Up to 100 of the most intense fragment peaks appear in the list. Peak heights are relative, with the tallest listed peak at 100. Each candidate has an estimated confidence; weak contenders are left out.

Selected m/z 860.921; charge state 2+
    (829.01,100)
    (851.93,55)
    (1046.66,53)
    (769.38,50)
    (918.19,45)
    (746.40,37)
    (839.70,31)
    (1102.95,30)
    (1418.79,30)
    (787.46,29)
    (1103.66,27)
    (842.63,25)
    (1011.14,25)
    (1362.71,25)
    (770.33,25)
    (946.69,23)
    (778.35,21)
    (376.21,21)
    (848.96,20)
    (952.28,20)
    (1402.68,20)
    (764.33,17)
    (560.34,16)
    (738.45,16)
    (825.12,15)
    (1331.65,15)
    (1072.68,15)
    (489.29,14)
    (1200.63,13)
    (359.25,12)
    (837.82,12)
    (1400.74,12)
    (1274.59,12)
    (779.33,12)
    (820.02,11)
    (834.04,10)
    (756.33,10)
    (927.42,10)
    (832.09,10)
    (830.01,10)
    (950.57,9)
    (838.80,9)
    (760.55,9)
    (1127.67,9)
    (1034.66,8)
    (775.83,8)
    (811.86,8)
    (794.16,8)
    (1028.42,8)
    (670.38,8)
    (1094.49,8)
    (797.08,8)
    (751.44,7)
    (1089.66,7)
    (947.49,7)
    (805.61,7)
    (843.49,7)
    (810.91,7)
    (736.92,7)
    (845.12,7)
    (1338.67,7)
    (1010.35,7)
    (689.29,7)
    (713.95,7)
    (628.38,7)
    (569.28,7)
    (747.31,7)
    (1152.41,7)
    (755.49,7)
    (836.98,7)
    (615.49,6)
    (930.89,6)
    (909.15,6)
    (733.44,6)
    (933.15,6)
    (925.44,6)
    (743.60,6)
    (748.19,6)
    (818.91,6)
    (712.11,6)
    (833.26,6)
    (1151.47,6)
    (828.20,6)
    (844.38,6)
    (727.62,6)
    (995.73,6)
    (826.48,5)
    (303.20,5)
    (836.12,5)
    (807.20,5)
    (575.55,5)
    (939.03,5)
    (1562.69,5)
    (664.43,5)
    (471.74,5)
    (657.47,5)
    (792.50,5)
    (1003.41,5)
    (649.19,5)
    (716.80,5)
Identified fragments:
m/z 303.20: y2 +HF
m/z 649.19: y5 +QMS
m/z 778.35: y6 +E
m/z 952.28: y8 +SS
m/z 1152.41: y10 +TV
m/z 1362.71: y12 +PI
m/z 359.25: b1 +[+229.1629]-E
m/z 569.28: b3 +PI
m/z 670.38: b4 +T
m/z 769.38: b5 +V
m/z 1072.68: b8 +SSE
m/z 1200.63: b9 +Q
m/z 1331.65: b10 +M
m/z 1418.79: b11 +S
m/z 751.44: b5-H2O
m/z 925.44: b7-H2O
m/z 1400.74: b11-H2O
m/z 851.93: parent-H2O++
m/z 770.33: b5 isotope
m/z 779.33: y6 isotope
Candidate peptides:
- [+229.1629]-EPITVSSEQMSHF [99%]
Chemical formula: C72[13C]4H118N17[15N]O25S
Theoretical neutral mass: 1719.8341 Da
Cleavages seen: 9 of 12
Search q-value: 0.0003
Taxon: Rattus norvegicus
Cleavage: one end was not made by the enzyme
Residues whose order the peaks leave open: P2-I3, H12-F13

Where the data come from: Biological source: Rattus norvegicus. Sample conditions: strain: Han Wistar (RjHan:WI); time: 12 weeks on diet; diet: CDAA and CSAA animals mixed in one TMT plex. The sample was digested using trypsin. The mass spectrometer used was Orbitrap Fusion Lumos, with CID as the fragmentation method. Expect fragment mass errors of up to 0.5 m/z.